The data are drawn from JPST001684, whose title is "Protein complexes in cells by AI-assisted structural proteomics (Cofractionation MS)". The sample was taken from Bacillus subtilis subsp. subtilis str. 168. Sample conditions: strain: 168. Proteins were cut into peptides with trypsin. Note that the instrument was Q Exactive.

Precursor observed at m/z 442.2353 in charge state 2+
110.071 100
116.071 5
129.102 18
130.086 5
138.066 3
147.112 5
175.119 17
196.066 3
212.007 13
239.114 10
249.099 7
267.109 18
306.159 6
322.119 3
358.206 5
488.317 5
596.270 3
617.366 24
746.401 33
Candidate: HEEISIR 0.99
Molecular formula: C37H62N12O13
Theoretical neutral mass: 882.4559 Da
Mass error: +0.1 ppm
Backbone bonds with an ion: 5 of 6
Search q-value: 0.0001
Matched peaks:
- 110.071: immonium H
- 175.119: y_1
- 239.114: a_2
- 249.099: b_2-H2O
- 267.109: b_2
- 358.206: y_3-NH3
- 488.317: y_4
- 596.270: b_5
- 617.366: y_5
- 746.401: y_6